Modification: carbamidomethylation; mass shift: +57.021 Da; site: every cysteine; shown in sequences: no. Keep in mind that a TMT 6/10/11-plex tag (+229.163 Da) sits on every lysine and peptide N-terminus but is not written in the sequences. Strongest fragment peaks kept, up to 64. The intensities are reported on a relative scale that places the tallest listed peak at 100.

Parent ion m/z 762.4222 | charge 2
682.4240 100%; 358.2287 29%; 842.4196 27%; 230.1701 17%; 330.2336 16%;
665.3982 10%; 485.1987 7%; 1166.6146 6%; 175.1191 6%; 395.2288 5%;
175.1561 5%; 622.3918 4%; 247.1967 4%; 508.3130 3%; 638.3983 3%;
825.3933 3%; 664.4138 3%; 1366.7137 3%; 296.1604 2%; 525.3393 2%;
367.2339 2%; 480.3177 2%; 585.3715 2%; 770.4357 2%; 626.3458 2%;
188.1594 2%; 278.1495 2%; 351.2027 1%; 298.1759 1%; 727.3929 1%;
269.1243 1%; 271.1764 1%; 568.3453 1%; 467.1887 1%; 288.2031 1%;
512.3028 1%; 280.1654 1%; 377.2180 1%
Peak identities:
y1 175.1191
y2 288.2031
y5 585.3715
y6 682.4240
y11 1166.6146
b1 358.2287
b3 512.3028
b4 626.3458
b5 727.3929
b6 842.4196
y2-NH3 271.1764
y5-NH3 568.3453
y6-H2O 664.4138
y6-NH3 665.3982
b6-NH3 825.3933
a1 330.2336
internal-PGN 269.1243
internal-PPT-H2O 278.1495
internal-PTV-H2O 280.1654
internal-PPT 296.1604
internal-PTV 298.1759
internal-PPTV 395.2288
internal-PGNTD 485.1987
internal-PPTVI 508.3130
whole tag 230.1701
Matches:
1. QPGNTDPPTVIR	confident
Formula: C63[13C]4H111N18[15N]O21
Calculated mass: 1522.8306 Da
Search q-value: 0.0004
Organism: Mus musculus
Neutral mass: 1522.830 Da

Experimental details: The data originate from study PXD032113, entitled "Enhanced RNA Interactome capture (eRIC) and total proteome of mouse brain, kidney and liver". Sample: Mus musculus. Conditions of this sample: strain: C57BL/6J; genotype: wild type. Protease for the digest: trypsin. The data come from Orbitrap Fusion Lumos.